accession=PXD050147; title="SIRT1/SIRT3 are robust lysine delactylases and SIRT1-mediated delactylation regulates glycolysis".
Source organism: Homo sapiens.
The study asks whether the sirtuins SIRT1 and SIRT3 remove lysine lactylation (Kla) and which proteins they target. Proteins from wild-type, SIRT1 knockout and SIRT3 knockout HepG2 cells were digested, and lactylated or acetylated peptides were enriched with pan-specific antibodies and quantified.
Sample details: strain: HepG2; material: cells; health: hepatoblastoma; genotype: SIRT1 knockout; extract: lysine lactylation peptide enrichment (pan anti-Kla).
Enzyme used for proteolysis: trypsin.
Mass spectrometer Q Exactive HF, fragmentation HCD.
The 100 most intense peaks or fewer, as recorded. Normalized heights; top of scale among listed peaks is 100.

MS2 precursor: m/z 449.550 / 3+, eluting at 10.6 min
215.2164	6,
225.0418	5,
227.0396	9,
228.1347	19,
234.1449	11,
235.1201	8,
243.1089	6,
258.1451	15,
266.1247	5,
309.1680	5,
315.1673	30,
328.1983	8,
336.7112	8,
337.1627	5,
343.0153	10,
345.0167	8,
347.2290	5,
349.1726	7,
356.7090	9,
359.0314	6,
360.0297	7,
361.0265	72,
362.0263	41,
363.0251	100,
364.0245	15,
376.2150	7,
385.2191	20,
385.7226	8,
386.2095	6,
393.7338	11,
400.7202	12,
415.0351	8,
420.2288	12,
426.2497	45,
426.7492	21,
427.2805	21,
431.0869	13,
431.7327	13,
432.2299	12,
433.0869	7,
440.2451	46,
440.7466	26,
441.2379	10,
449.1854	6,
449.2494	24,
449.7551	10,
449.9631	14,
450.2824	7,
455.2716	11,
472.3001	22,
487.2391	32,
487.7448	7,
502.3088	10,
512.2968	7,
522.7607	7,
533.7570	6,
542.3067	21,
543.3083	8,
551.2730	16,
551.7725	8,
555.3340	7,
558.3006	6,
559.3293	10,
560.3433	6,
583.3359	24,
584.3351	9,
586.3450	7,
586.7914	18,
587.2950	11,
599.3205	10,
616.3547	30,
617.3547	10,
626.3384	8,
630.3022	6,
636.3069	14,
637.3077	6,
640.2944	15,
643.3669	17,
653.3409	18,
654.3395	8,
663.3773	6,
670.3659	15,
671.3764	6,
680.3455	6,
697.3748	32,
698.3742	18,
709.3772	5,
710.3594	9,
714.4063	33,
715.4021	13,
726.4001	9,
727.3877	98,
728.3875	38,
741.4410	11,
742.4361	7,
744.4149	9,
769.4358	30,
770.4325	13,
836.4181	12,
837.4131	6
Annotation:
- y(3), 420.2288
- y(5), 636.3069
- y(6), 836.4181
- y(7)(2+), 487.2391
- y(8)(2+), 522.7607
- y(9)(2+), 551.2730
- y(10)(2+), 586.7914
- y(11)(2+), 630.3022
- y(7)(2+) isotope, 487.7448
- y(9)(2+) isotope, 551.7725
- y(10)(2+) isotope, 587.2950
- y(5) isotope, 637.3077
Top hit: SSAGAHK(lac)TDC(cam)LK, about even
Precursor neutral mass: 1345.628 Da